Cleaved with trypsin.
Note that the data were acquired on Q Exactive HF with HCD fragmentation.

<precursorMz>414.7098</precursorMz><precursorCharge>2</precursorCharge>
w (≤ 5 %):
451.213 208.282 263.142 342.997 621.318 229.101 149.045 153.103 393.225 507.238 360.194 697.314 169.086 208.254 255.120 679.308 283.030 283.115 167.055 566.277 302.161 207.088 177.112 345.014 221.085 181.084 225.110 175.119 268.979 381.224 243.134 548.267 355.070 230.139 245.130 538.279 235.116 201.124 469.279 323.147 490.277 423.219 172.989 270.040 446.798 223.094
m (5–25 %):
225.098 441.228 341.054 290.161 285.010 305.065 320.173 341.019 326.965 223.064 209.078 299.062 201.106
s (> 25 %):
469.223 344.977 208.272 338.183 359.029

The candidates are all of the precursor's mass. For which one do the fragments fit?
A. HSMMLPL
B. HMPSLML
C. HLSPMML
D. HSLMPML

D, namely HSLMPML.

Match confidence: high
Fragment ions: 207.088 (b2-H2O), 225.098 (b2), 235.116 (b4++), 245.130 (y2-H2O), 263.142 (y2), 320.173 (b3-H2O), 338.183 (b3), 360.194 (y3), 441.228 (a4), 451.213 (b4-H2O), 469.223 (b4), 538.279 (a5), 548.267 (b5-H2O), 566.277 (b5), 679.308 (b6-H2O), 697.314 (b6)